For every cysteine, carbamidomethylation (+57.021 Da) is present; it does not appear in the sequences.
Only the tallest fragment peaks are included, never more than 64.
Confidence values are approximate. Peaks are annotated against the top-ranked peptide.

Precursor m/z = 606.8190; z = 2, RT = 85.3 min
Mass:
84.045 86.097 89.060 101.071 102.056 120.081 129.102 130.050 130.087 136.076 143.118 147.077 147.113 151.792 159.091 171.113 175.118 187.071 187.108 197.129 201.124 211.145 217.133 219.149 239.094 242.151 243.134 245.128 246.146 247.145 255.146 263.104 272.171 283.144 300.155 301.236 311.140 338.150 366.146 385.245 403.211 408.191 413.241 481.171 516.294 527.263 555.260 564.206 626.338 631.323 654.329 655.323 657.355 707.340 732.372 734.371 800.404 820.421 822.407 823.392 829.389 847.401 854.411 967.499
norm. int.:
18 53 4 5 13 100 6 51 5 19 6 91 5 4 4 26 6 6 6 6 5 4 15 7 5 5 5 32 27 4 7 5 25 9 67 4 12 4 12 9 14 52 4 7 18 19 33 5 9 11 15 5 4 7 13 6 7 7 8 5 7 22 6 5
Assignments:
84.045 → imm. E-H2O
86.097 → imm. L/I
101.071 → imm. Q
102.056 → imm. E
120.081 → imm. F
130.050 → y1-NH3+
136.076 → imm. Y
143.118 → a2+
147.077 → y1+
171.113 → b2+
187.071 → internal GE
211.145 → internal IP
217.133 → internal PF-CO
219.149 → internal FV-CO
243.134 → internal EI
245.128 → internal PF
246.146 → y2+
247.145 → internal FV
283.144 → internal FY-CO
300.155 → b3+
311.140 → internal FY
385.245 → a4+
408.191 → internal PFY
413.241 → b4+
555.260 → internal PFYF
654.329 → internal PFYFV
657.355 → b6+
800.404 → y6+
820.421 → b7+
967.499 → b8+
Proposed peptide: LGEIPFYFVQ, 99%
Modifications: none
Molecular formula: C61H85N11O15
Mass error: +0.6 ppm
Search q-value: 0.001
Precursor neutral mass: 1211.623 Da
Peptide ends: one end was not made by the enzyme
Residues whose order the peaks leave open: L1-G2, P5-F6

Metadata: The sample derives from Segatella baroniae B14. Conditions of this sample: strain: B14; material: cells; medium: M2-B. Proteolysis: trypsin. MS/MS on Q Exactive HF, fragmentation by HCD.